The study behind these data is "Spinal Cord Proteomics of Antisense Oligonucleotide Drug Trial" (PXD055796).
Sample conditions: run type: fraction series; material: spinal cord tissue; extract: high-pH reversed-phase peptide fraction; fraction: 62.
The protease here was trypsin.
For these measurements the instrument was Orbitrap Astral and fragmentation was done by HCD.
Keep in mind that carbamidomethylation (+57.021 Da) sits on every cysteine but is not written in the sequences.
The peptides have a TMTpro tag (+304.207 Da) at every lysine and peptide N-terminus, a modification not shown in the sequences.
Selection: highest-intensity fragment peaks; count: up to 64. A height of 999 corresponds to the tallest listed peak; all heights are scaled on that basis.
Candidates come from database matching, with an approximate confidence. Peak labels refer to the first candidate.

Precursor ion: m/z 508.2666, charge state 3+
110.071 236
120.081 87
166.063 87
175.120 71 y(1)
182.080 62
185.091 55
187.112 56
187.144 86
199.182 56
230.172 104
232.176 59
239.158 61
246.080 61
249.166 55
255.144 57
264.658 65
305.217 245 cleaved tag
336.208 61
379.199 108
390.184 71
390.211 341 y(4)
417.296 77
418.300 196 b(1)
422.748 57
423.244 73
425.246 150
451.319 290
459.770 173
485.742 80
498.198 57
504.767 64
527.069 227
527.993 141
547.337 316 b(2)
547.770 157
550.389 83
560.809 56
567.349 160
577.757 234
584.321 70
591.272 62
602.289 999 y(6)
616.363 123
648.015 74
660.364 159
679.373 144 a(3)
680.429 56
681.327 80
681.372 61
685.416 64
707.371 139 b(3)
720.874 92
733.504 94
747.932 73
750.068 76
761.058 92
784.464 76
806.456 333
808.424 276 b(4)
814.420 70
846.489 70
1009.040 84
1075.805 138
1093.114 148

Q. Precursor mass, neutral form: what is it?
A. From (m/z − 1.00728) × 3 we get 1521.778 Da.

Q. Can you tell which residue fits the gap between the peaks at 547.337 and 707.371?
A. The match is cysteine (C) with carbamidomethylation: gap 160.034, residue mass 160.031.

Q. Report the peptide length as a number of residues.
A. A total of 11 residues.

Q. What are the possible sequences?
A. LECTLPDGTGR (99%)

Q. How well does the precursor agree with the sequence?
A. The calculated m/z is 508.2667, so the error is -0.1 ppm.

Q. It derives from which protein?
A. Nidogen-2 (NID2, Q14112), residues 1298 to 1308.

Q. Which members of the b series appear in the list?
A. b1, b2, b3 and b4.